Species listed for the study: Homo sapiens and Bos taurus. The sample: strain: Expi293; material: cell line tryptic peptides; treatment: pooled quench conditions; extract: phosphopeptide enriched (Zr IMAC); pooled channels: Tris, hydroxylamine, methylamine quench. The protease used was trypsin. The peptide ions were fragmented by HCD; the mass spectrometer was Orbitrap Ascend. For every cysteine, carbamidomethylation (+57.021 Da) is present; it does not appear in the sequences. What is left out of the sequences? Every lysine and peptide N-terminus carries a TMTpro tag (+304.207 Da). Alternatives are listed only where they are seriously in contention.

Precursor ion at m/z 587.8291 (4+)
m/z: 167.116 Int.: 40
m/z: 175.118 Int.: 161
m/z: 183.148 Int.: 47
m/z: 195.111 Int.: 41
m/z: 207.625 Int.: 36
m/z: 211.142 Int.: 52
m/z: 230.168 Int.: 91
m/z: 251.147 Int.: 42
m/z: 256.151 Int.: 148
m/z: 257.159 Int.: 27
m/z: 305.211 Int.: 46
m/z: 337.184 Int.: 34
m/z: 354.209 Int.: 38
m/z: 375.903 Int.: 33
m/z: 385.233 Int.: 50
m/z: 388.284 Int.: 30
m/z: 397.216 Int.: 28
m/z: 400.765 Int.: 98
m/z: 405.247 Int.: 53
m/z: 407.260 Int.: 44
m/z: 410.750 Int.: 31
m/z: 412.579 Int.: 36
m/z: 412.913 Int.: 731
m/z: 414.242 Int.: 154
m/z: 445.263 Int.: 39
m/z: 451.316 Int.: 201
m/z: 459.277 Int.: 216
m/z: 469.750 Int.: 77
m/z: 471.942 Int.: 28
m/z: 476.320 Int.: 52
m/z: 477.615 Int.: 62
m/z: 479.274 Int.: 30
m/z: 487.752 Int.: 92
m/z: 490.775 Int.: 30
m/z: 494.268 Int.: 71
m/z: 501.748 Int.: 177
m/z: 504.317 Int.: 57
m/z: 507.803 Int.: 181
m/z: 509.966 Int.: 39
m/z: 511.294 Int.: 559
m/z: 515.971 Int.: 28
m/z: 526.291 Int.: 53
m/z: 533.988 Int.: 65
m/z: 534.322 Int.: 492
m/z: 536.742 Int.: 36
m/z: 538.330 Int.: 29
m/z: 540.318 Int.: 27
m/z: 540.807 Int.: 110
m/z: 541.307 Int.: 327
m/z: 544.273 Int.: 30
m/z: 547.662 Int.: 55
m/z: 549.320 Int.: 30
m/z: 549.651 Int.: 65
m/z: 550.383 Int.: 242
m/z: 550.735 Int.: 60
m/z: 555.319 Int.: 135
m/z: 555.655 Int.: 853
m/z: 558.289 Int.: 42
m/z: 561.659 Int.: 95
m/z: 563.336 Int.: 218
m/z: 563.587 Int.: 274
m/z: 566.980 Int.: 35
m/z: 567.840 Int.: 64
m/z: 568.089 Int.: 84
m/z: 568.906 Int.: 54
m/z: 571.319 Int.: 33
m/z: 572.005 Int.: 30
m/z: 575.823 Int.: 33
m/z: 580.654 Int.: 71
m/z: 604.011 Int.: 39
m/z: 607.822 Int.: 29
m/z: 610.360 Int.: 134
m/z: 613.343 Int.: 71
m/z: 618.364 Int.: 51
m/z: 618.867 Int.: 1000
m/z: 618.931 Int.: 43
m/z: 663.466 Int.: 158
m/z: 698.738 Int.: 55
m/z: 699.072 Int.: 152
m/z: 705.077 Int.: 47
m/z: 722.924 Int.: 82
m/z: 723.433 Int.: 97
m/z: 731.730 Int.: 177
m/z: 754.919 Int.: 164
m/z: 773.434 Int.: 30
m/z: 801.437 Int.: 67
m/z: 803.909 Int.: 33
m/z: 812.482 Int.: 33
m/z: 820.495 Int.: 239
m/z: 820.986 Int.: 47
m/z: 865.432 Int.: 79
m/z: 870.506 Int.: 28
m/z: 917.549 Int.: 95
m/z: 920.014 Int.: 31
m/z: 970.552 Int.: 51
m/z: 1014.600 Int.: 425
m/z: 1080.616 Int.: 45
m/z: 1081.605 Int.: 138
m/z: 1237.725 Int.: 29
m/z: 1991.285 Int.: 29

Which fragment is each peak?
y1 175.118, y4 414.242, y4++ 207.625, y5 511.294, y5++ 256.151, y6 610.360, y8 820.495, y8++ 410.750, y9 917.549, y9++ 459.277, y10 1014.600, y10++ 507.803, b4+++ 385.233, b10+++ 613.343, y4-NH3 397.216, y5-NH3 494.268, y11-H3PO4++ 549.320, b3-NH3++ 504.317, b5-H3PO4++ 618.867, b9-H3PO4++ 820.986, parent-H3PO4++++ 563.336, PPAA internal 337.184, PPPL internal 405.247, PPLV internal 407.260, cleaved tag 305.211, parent-H3PO4++++ isotope 563.587

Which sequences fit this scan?
#1 MRKET(ph)PPPLVPPAAR | 0.99

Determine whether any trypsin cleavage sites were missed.
2 left uncut: after R2 and K3.

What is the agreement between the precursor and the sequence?
From the calculated m/z, 587.8347, an error of -9.5 ppm follows.

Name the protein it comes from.
Methylosome protein WDR77 (WDR77, Q9BQA1, Homo sapiens), residues 1 to 15; number of other genes with the same peptide: 1.